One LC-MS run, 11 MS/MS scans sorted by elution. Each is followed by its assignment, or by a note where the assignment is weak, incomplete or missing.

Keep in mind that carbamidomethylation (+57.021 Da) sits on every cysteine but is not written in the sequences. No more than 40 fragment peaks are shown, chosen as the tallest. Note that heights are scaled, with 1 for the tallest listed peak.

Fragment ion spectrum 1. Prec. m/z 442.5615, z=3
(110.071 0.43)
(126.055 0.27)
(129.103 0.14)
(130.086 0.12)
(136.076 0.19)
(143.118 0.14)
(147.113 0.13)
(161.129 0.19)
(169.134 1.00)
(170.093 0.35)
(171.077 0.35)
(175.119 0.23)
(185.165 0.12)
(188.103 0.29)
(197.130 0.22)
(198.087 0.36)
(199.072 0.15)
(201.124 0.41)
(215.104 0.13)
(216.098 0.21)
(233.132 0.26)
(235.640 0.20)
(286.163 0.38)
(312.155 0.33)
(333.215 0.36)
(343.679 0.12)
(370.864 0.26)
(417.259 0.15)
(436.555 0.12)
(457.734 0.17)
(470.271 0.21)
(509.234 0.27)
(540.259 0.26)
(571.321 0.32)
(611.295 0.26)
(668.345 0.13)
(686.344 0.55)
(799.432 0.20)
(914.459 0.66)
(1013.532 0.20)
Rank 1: unknown
Measured neutral mass: 1324.663 Da

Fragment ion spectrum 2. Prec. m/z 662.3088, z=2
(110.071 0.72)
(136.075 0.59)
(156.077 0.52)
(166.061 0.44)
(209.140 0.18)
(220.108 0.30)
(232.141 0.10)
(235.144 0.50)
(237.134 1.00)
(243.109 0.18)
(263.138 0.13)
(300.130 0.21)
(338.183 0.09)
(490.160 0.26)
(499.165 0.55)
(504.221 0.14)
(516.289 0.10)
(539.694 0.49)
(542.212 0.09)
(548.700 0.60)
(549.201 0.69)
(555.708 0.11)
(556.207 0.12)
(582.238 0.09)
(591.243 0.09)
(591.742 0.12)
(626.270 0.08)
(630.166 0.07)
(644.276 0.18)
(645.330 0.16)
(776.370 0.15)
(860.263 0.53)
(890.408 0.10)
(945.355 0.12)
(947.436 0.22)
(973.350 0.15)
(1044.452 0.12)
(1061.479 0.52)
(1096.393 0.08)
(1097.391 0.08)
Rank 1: YVNGNMENAVGR
ID confidence: secure, 99%
Bond coverage: 7 of 11
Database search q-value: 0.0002
Measured neutral mass: 1322.603 Da
Peaks accounted for: 136.075 = immonium Y, 1061.479 = y10+, 235.144 = a2+, 947.436 = y9+, 645.330 = y6+, 776.370 = y7+, 263.138 = b2+, 1044.452 = y10-NH3+, 232.141 = y2+, 890.408 = y8+, 516.289 = y5+

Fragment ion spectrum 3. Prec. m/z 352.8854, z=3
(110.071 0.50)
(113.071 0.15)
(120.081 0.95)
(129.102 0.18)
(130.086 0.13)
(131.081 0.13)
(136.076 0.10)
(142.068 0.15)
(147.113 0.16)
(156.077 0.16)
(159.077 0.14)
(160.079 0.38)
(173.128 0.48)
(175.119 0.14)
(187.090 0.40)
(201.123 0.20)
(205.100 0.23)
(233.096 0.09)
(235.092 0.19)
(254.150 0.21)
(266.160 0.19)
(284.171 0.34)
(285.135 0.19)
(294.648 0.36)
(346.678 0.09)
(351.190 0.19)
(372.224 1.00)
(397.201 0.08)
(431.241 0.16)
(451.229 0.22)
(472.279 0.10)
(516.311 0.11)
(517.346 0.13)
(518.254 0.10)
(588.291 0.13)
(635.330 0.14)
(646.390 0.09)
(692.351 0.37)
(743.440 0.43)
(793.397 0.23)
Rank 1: ISLPESLK[Methyl]R
ID confidence: probable, 85%
Bond coverage: 6 of 8
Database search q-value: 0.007
Measured neutral mass: 1055.634 Da
Peaks accounted for: 372.224 = y6++, 173.128 = a2+, 743.440 = y6+, 201.123 = b2+, 175.119 = y1+, 517.346 = y4+, 472.279 = y8++, 646.390 = y5+

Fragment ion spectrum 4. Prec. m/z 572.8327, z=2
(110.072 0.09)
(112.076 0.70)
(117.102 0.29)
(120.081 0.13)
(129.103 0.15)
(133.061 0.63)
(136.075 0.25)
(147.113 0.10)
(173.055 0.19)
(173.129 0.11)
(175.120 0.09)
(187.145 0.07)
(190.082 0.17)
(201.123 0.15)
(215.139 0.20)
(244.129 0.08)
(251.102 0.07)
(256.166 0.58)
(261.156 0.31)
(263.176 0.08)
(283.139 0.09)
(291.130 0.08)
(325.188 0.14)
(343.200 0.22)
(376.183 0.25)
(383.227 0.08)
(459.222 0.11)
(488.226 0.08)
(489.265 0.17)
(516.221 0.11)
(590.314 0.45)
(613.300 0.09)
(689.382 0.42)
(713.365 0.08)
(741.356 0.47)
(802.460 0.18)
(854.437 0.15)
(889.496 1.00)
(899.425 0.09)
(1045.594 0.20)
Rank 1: VK[Formyl]SIVTLDGGK
ID confidence: probable, 90%
Bond coverage: 9 of 10
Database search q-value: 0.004
Measured neutral mass: 1143.651 Da
Peaks accounted for: 889.496 = y9+, 256.166 = b2+, 590.314 = y6+, 689.382 = y7+, 261.156 = y3+, 376.183 = y4+, 343.200 = b3+, 215.139 = internal-TL, 1045.594 = y10+, 173.055 = internal-DG, 802.460 = y8+, 489.265 = y5+, 129.103 = y1-H2O+, 201.123 = internal-SI, 325.188 = b3-H2O+, 173.129 = internal-SI-CO, 147.113 = y1+, 244.129 = y3-NH3+, 187.145 = internal-TL-CO

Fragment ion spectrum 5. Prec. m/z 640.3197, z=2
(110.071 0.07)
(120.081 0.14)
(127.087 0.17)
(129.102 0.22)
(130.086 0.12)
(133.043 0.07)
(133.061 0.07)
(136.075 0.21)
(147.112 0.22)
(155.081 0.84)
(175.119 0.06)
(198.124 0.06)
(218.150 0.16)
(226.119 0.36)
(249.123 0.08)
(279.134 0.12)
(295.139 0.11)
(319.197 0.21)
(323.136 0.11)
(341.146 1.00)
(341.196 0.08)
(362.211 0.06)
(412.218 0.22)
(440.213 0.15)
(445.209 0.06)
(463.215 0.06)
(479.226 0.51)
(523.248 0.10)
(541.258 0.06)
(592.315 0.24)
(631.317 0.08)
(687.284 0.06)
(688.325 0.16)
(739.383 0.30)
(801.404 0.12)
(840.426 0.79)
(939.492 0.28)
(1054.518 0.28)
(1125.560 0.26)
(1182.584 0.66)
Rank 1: PGADVTFICTAK
ID confidence: secure, 99%
Bond coverage: 11 of 11
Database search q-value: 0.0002
Measured neutral mass: 1278.625 Da
Peaks accounted for: 341.146 = b4+, 155.081 = b2+, 840.426 = y7+, 1182.584 = y11+, 479.226 = y4+, 226.119 = b3+, 739.383 = y6+, 939.492 = y8+, 1054.518 = y9+, 1125.560 = y10+, 592.315 = y5+, 129.102 = y1-H2O+, 147.112 = y1+, 412.218 = a5+, 319.197 = y3+, 127.087 = a2+, 688.325 = b7+, 218.150 = y2+, 440.213 = b5+, 120.081 = immonium F, 801.404 = b8+, 130.086 = y1-NH3+, 323.136 = b4-H2O+, 523.248 = b6-H2O+, 249.123 = internal-TF, 631.317 = precursor-H2O++, 133.043 = immonium C(cam), 198.124 = a3+, 463.215 = internal-DVTF, 541.258 = b6+

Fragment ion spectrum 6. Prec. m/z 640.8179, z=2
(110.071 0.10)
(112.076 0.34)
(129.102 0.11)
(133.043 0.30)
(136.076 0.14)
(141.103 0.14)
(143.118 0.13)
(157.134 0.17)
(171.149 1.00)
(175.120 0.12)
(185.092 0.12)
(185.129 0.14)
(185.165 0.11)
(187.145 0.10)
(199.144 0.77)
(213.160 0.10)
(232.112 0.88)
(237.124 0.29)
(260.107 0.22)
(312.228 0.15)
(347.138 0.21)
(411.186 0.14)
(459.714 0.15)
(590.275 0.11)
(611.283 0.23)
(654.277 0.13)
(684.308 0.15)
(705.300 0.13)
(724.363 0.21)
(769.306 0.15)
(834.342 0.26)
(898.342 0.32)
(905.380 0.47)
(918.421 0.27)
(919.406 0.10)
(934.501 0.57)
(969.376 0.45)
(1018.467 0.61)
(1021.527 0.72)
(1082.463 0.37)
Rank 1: CVSPLLYESGR
ID confidence: secure, 99%
Bond coverage: 5 of 10
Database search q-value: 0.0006
Measured neutral mass: 1279.621 Da
Peaks accounted for: 232.112 = a2+, 1021.527 = y9+, 934.501 = y8+, 133.043 = a1+, 611.283 = y5+, 260.107 = b2+, 347.138 = b3+, 724.363 = y6+, 136.076 = immonium Y, 175.120 = y1+

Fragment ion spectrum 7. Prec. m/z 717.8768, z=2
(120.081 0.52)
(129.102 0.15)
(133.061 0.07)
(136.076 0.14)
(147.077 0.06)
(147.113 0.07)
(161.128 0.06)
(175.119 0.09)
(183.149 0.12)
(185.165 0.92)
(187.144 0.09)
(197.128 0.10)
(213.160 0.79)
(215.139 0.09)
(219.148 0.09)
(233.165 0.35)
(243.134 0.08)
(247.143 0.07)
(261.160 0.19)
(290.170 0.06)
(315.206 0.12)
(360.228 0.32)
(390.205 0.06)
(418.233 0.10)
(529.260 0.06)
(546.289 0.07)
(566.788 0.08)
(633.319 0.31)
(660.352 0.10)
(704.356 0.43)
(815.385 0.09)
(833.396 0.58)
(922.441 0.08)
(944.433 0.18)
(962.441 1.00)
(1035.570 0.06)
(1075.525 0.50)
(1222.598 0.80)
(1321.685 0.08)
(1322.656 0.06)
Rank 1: IVFLEEASQQE[Methyl]K
ID confidence: probable, 90%
Bond coverage: 10 of 11
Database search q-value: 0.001
Measured neutral mass: 1433.739 Da
Peaks accounted for: 962.441 = y8+, 185.165 = a2+, 1222.598 = y10+, 213.160 = b2+, 833.396 = y7+, 120.081 = immonium F, 1075.525 = y9+, 704.356 = y6+, 233.165 = internal-FL-CO, 360.228 = b3+, 633.319 = y5+, 261.160 = internal-FL, 944.433 = y8-H2O+, 129.102 = y1-H2O+, 418.233 = y3+, 815.385 = y7-H2O+, 215.139 = internal-LE-CO, 219.148 = internal-VF-CO, 243.134 = internal-LE, 546.289 = y4+, 147.113 = y1+, 247.143 = internal-VF, 290.170 = y2+, 390.205 = internal-FLE, 529.260 = y4-NH3+

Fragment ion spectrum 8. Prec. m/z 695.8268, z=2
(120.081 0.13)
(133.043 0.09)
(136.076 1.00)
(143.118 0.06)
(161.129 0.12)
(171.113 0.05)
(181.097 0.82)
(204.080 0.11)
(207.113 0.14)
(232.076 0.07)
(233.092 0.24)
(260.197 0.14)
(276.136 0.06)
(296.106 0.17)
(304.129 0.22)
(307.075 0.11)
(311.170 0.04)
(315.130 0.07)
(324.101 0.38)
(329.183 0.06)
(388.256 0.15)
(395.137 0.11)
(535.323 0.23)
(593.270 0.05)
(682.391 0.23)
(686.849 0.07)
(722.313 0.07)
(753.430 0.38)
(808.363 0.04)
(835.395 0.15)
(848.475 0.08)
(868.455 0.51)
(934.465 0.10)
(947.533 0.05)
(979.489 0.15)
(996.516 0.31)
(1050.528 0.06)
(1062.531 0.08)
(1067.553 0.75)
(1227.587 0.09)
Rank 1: no reliable match
Measured neutral mass: 1389.639 Da

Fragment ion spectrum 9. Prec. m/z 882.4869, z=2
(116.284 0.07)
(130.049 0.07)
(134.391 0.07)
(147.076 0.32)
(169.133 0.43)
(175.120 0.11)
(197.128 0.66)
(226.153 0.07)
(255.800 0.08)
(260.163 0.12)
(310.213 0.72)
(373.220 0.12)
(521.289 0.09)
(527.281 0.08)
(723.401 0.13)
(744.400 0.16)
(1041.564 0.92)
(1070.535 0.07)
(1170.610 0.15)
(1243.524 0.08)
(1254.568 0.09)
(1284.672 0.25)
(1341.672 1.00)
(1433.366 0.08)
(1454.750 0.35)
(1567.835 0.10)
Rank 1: PVLIGNEPSLGVSQPTR
ID confidence: secure, 99%
Bond coverage: 9 of 16
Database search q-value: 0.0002
Measured neutral mass: 1762.959 Da
Peaks accounted for: 1341.672 = y13+, 1041.564 = y10+, 310.213 = b3+, 197.128 = b2+, 169.133 = a2+, 1454.750 = y14+, 1284.672 = y12+, 744.400 = y7+, 1170.610 = y11+, 723.401 = b7+, 373.220 = y3+, 175.120 = y1+, 1567.835 = y15+, 521.289 = y10++

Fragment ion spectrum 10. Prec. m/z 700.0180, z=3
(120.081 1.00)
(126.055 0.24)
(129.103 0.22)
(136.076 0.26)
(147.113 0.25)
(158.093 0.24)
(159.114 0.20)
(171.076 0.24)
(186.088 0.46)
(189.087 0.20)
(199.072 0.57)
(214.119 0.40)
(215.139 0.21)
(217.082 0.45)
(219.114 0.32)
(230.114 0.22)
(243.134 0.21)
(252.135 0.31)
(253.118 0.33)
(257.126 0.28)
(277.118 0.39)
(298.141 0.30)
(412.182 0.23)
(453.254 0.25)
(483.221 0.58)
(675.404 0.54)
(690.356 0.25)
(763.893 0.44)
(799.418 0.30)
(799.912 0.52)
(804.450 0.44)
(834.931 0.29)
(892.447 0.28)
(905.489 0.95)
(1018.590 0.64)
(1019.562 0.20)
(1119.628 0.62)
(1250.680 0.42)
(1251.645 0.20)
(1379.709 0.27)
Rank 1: ESVNAAFEMTLTEGSK[Methyl]LEK
ID confidence: uncertain, 45%
Other contenders: ESVNAAFEMTLTEGSKLE[Methyl]K, uncertain, 40%
The site of the modification is ambiguous.
Measured neutral mass: 2097.032 Da
Peaks accounted for (first sequence): 120.081 = immonium F, 905.489 = y8+, 1018.590 = y9+, 1119.628 = y10+, 483.221 = b5-H2O+, 199.072 = b2-H2O+, 675.404 = y6+, 799.912 = y14++ isotope, 186.088 = internal-NA, 217.082 = b2+, 804.450 = y7+, 763.893 = y13++, 1250.680 = y11+, 214.119 = internal-VN, 277.118 = internal-FE, 219.114 = internal-AF, 298.141 = b3-H2O+, 799.418 = y14++, 834.931 = y15++, 257.126 = internal-NAA, 1379.709 = y12+, 453.254 = y8++, 690.356 = y12++, 147.113 = y1+, 158.093 = internal-NA-CO, 412.182 = b4-H2O+, 129.103 = y1-H2O+, 215.139 = internal-TL, 243.134 = internal-LE, 189.087 = a2+

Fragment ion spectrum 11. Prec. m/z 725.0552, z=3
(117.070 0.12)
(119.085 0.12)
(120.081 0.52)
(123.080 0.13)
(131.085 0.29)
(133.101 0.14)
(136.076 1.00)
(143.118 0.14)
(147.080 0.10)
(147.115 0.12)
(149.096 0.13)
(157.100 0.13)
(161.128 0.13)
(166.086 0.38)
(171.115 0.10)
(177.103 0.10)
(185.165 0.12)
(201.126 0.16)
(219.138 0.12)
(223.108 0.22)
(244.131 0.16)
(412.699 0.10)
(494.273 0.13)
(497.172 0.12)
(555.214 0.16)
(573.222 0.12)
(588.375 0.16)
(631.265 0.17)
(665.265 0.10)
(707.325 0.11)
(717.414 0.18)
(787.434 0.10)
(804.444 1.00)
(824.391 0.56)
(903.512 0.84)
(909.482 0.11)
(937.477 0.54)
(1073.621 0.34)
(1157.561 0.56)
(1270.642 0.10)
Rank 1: VGSHITGGDIYGIVSENSLIK[Methyl]
ID confidence: probable, 85%
Bond coverage: 11 of 20
Measured neutral mass: 2172.144 Da
Peaks accounted for: 804.444 = y7+, 136.076 = immonium Y, 903.512 = y8+, 824.391 = b9+, 1157.561 = b12+, 937.477 = b10+, 1073.621 = y10+, 717.414 = y6+, 588.375 = y5+, 244.131 = b3+, 143.118 = y1-H2O+, 494.273 = b5+, 161.128 = y1+, 909.482 = a10+, 171.115 = internal-GI, 412.699 = b9++, 1270.642 = b13+

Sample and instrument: Species sampled: Homo sapiens. Proteolytic enzyme: trypsin. Mass spectrometer Orbitrap Exploris 480, fragmentation HCD.